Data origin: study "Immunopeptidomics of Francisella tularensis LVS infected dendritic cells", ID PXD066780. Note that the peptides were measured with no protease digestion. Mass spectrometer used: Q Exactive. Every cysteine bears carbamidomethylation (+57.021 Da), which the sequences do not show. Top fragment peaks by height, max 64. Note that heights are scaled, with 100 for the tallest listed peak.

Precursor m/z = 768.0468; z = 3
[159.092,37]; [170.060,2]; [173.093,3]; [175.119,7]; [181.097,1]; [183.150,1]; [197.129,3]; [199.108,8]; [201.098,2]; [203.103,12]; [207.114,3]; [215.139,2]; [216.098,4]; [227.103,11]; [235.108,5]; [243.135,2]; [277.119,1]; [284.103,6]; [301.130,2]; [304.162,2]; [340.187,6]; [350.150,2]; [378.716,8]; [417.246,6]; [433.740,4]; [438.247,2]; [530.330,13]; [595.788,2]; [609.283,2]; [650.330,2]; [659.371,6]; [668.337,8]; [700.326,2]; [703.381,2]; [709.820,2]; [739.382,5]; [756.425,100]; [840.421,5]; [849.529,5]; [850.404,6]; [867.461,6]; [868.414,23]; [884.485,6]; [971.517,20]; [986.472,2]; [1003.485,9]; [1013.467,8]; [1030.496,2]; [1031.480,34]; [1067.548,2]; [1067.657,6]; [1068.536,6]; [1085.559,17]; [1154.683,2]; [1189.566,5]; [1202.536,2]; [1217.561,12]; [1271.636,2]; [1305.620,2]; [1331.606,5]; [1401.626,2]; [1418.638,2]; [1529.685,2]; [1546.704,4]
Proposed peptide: ELGRPDAEYWNSQPEILER
Confidence: 90%
Lower-ranked matches: none
Calculated mass: 2301.1026 Da | Cleavages seen: 13 of 18 | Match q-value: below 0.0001 | Measured neutral mass: 2301.119 Da
Fragment matches:
159.092,Imm-W
175.119,y1+
199.108,PE-CO internal
215.139,a2+
216.098,SQ internal
227.103,PE internal
243.135,b2+
301.130,WN internal
304.162,y2+
340.187,PEI internal
350.150,YW internal
378.716,y6++
417.246,y3+
433.740,y7-H2O++
438.247,b4-H2O+
530.330,y4+
609.283,b10++
650.330,b6-H2O+
659.371,y5+
668.337,b6+
709.820,b12++
756.425,y6+
840.421,a8+
850.404,b8-H2O+
867.461,y7-NH3+
868.414,b8+
884.485,y7+
971.517,y8+
1003.485,a9+
1013.467,b9-H2O+
1030.496,y17++
1031.480,b9+
1067.548,y9-H2O+
1068.536,y9-NH3+
1085.559,y9+
1189.566,a10+
1217.561,b10+
1271.636,y10+
1331.606,b11+
1418.638,b12+
1546.704,b13+